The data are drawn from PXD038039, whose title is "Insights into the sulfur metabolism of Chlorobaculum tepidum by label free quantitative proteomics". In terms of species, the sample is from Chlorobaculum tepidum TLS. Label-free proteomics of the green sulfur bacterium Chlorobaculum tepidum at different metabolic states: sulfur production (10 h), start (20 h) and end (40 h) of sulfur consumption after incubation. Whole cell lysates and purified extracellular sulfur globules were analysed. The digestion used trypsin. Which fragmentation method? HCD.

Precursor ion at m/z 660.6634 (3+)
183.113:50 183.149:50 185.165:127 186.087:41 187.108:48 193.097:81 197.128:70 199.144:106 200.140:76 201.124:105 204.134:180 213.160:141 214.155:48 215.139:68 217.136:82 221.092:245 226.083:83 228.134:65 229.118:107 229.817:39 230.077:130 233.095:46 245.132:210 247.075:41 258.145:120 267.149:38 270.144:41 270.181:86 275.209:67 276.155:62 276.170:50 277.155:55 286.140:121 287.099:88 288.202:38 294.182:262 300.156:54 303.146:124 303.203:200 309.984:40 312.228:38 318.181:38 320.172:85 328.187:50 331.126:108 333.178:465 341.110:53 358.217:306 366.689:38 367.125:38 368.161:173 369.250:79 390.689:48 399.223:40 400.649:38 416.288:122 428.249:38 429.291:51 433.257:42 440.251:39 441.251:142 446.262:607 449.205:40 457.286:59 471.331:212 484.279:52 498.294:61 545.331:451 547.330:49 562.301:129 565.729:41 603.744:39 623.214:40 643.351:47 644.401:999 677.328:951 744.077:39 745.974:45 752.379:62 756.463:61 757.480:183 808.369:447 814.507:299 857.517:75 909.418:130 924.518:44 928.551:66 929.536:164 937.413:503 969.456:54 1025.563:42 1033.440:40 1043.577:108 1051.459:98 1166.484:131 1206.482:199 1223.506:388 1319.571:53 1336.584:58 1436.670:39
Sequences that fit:
1) YRLEDMENDGIVVLGEK	99%
Mods: none | Elemental formula: C85H138N22O30S | Monoisotopic mass: 1978.9670 Da | Bond coverage: 14 of 16 | Species: Chlorobaculum tepidum | Neutral mass: 1978.968 Da | Order not shown by the fragments: Y1-R2, E16-K17
Fragment ions:
internal IV-28	185.165
internal VV	199.144
internal IV	213.160
internal ND	230.077
internal DM	247.075
y2-18	258.145
internal GIV	270.181
y2	276.155
internal DGI	286.140
internal NDG	287.099
internal LGE	300.156
b2-17	303.146
internal IVV	312.228
b2	320.172
y3	333.178
internal GIVV	369.250
internal VLGE	399.223
y4-18	428.249
b3	433.257
y4	446.262
y5	545.331
b4	562.301
b10-17^2+	603.744
y6	644.401
b5	677.328
y7	757.480
b6	808.369
y8	814.507
a7	909.418
y9	929.536
b7	937.413
y10-18	1025.563
b8-18	1033.440
y10	1043.577
b8	1051.459
b9	1166.484
b10-17	1206.482
b10	1223.506
b11-17	1319.571
b11	1336.584